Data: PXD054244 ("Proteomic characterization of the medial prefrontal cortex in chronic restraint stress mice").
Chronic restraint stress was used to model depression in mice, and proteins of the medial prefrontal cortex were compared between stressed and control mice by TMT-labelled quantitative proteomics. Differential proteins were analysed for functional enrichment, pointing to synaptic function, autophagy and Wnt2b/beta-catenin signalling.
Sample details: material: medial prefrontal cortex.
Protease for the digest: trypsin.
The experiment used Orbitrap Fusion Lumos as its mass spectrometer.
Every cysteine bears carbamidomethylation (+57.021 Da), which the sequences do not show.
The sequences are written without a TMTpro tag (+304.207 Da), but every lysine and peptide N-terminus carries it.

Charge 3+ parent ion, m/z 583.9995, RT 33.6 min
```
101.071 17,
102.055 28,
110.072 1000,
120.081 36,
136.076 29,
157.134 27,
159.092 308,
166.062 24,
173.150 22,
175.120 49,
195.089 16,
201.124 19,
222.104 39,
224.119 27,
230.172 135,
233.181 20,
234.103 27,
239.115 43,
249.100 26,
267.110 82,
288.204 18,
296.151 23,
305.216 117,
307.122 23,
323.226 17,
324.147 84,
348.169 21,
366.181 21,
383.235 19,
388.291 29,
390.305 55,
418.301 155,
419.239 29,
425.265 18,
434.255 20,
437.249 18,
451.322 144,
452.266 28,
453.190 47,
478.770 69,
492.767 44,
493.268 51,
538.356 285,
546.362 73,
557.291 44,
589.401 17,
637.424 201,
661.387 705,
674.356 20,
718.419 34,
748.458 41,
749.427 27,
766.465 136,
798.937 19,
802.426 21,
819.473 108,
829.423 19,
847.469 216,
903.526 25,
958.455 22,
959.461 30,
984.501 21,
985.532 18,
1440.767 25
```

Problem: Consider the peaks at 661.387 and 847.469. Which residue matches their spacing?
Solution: The gap comes to 186.082. The residue that fits is tryptophan (W), residue mass 186.079.

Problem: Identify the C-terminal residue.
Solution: Lysine, i.e. K.

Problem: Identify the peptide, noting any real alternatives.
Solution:
1. LQDWHEVSK - 99%

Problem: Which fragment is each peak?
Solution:
451.322: y1 +K
538.356: y2 +S
637.424: y3 +V
766.465: y4 +E
903.526: y5 +H
452.266: y5^2
418.301: b1 +L
546.362: b2 +Q
661.387: b3 +D
847.469: b4 +W
492.767: b5^2 +H
557.291: b6^2 +E
748.458: y4-H2O
390.305: a1
819.473: a4
239.115: internal-HE-CO
249.100: internal-HE-H2O
267.110: internal-HE
296.151: internal-WH-CO
324.147: internal-WH
348.169: internal-HEV-H2O
366.181: internal-HEV
453.190: internal-WHE
101.071: immonium Q
102.055: immonium E
110.072: immonium H
159.092: immonium W
305.216: whole tag
493.268: b5^2 iso1

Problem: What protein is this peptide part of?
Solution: Tubulin-specific chaperone cofactor E-like protein (Tbcel, Q8C5W3), residues 86 to 94.